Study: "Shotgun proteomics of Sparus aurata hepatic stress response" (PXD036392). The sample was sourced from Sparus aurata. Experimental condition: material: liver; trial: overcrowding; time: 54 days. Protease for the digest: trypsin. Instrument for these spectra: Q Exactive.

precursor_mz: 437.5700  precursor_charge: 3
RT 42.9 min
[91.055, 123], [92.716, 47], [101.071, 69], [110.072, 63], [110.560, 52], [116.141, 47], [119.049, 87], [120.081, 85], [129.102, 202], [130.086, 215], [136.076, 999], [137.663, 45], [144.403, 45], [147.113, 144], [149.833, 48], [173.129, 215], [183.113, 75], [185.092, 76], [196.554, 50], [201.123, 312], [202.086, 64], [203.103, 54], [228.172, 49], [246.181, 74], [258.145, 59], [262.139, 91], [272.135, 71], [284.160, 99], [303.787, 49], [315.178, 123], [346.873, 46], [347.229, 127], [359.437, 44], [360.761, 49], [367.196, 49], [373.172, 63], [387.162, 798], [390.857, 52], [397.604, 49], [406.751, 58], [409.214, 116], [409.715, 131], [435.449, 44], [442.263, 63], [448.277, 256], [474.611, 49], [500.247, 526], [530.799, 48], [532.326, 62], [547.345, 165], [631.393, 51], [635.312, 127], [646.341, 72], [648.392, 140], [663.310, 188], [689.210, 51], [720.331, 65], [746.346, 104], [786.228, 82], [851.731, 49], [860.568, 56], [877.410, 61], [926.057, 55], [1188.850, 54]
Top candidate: RDDLYTVTTVK
Certainty: secure, 99%
Calculated monoisotopic mass: 1309.6878 Da; Share of listed intensity explained: 64%; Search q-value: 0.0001; Species: Sparus aurata; Order taken from the database: R1-D2
Ion assignments:
[91.055, 123] n/a, [92.716, 47] n/a, [101.071, 69] n/a, [110.072, 63] n/a, [110.560, 52] n/a, [116.141, 47] n/a, [119.049, 87] n/a, [120.081, 85] n/a, [129.102, 202] y1-18, [130.086, 215] y1-17, [136.076, 999] imm. Y, [137.663, 45] n/a, [144.403, 45] n/a, [147.113, 144] y1, [149.833, 48] n/a, [173.129, 215] TV-28 internal, [183.113, 75] TV-18 internal, [185.092, 76] TT-18 internal, [196.554, 50] n/a, [201.123, 312] TV internal, [202.086, 64] n/a, [203.103, 54] TT internal, [228.172, 49] y2-18, [246.181, 74] y2, [258.145, 59] n/a, [262.139, 91] n/a, [272.135, 71] b2, [284.160, 99] n/a, [303.787, 49] n/a, [315.178, 123] n/a, [346.873, 46] n/a, [347.229, 127] y3, [359.437, 44] n/a, [360.761, 49] n/a, [367.196, 49] n/a, [373.172, 63] n/a, [387.162, 798] b3, [390.857, 52] n/a, [397.604, 49] n/a, [406.751, 58] n/a, [409.214, 116] n/a, [409.715, 131] n/a, [435.449, 44] n/a, [442.263, 63] n/a, [448.277, 256] y4, [474.611, 49] n/a, [500.247, 526] b4, [530.799, 48] n/a, [532.326, 62] n/a, [547.345, 165] y5, [631.393, 51] n/a, [635.312, 127] a5, [646.341, 72] n/a, [648.392, 140] y6, [663.310, 188] b5, [689.210, 51] n/a, [720.331, 65] n/a, [746.346, 104] b6-18, [786.228, 82] n/a, [851.731, 49] n/a, [860.568, 56] n/a, [877.410, 61] n/a, [926.057, 55] n/a, [1188.850, 54] n/a